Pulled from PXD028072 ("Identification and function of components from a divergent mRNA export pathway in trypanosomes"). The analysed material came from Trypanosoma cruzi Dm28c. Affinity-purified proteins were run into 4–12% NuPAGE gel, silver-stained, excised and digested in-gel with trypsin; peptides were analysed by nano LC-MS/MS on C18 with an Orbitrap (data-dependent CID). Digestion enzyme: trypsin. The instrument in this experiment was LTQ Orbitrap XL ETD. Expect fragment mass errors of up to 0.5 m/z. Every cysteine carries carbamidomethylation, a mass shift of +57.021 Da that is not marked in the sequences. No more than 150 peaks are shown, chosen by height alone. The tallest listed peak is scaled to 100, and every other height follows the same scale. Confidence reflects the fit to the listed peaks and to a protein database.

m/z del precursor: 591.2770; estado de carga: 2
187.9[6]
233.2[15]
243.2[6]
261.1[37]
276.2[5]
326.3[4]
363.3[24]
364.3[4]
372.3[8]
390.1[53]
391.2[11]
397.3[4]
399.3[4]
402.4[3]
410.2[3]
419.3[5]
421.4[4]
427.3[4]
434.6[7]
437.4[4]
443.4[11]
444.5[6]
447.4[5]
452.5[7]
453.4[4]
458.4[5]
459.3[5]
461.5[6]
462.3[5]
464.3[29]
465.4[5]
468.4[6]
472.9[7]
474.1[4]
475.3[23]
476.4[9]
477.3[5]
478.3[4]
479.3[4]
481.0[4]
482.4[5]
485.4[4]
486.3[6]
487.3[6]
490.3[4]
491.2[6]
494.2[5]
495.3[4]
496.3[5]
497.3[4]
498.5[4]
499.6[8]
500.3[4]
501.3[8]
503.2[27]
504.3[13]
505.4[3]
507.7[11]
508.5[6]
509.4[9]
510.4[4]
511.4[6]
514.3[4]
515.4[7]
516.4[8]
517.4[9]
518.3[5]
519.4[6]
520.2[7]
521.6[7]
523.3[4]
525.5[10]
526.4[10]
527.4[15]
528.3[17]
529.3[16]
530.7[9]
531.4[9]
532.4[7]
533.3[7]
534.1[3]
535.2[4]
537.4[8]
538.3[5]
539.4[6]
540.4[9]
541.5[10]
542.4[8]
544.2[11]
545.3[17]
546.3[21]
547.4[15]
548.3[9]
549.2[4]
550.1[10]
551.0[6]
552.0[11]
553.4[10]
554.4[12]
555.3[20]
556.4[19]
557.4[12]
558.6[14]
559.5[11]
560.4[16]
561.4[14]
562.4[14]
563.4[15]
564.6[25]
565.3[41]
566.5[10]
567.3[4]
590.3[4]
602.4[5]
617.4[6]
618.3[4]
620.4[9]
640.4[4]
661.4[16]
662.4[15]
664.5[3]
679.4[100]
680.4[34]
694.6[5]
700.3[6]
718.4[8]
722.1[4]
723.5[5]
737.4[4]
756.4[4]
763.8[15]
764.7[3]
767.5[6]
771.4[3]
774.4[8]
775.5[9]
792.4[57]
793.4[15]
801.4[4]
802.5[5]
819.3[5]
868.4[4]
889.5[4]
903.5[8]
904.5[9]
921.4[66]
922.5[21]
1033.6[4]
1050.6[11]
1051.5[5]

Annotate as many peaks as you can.
233.2 → a(2)
243.2 → b(2)-H2O
261.1 → b(2)
276.2 → y(2)
363.3 → y(3)
364.3 → y(3) 13C
390.1 → b(3)
391.2 → b(3) 13C
464.3 → y(4)
465.4 → y(4) 13C
475.3 → a(4)
503.2 → b(4)
565.3 → y(5)
566.5 → y(5) 13C
661.4 → y(6)-H2O
679.4 → y(6)
680.4 → y(6) 13C
700.3 → b(6)-H2O
774.4 → y(7)-H2O
775.5 → y(7)-NH3
792.4 → y(7)
793.4 → y(7) 13C
801.4 → b(7)-H2O
903.5 → y(8)-H2O
904.5 → y(8)-NH3
921.4 → y(8)
922.5 → y(8) 13C
1050.6 → y(9)
1051.5 → y(9) 13C

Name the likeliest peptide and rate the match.
- MEEINTTSTR	0.99

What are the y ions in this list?
y2, y3, y4, y5, y6, y7, y8 and y9.

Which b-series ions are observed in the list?
b2, b3 and b4.